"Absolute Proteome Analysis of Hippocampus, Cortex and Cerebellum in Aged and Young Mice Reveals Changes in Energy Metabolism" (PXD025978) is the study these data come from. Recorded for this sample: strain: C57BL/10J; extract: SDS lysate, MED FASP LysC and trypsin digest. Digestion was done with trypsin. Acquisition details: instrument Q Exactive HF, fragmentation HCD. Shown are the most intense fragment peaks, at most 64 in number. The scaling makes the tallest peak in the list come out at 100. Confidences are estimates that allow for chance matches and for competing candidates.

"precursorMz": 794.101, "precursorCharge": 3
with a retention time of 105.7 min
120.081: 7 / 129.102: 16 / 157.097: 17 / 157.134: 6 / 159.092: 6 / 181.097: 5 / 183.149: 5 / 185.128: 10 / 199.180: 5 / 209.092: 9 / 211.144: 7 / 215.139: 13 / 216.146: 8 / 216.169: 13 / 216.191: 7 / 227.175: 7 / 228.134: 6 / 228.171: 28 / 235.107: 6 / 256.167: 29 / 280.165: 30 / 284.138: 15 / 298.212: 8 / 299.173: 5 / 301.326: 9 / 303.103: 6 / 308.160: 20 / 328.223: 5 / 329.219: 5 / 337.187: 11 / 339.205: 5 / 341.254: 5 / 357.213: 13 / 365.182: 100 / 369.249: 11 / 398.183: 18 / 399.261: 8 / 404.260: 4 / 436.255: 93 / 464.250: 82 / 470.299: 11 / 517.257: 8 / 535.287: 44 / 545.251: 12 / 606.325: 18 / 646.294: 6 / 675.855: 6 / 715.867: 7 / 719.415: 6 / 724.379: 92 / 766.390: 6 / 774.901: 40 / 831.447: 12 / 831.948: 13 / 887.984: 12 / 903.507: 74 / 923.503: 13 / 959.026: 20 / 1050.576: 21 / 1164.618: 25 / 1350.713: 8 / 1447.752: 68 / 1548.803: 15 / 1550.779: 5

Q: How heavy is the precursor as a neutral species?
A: 2379.281 Da, obtained as 3 × (m/z − 1.00728).

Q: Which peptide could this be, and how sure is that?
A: (-17.03)-QPVGVAAIITPWNFPSAMITRK (confidence 0.99)

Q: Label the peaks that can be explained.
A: 365.182 is b4; 436.255 is a5; 724.379 is y12++; 464.250 is b5; 903.507 is y8; 1447.752 is y12; 535.287 is b6; 774.901 is y13++; 280.165 is a3; 256.167 is int. VGV; 1164.618 is y10; 1050.576 is y9; 959.026 is y17++; 308.160 is b3; 398.183 is int. PWN; 606.325 is b7; 157.097 is int. VG; 129.102 is y1-H2O; 1548.803 is y13; 284.138 is int. PW; 923.503 is y16++; 831.948 is y14++ M+1; 215.139 is int. IT; 545.251 is int. PWNF; 887.984 is y15++; 831.447 is y14++; 369.249 is int. AAII; 337.187 is a4; 185.128 is int. AI; 209.092 is b2; 298.212 is int. AII; 399.261 is int. AIIT; 715.867 is y12-NH3++; 227.175 is int. II; 120.081 is F immonium; 228.134 is int. GVA; 719.415 is b8; 675.855 is y11++; 766.390 is y13-NH3++; 159.092 is W immonium; 157.134 is int. AI-CO; 328.223 is int. IIT; 199.180 is int. II-CO; 299.173 is int. GVAA; 181.097 is a2; 404.260 is y3

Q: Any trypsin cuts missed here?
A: The enzyme failed to cut after R21, giving a count of 1.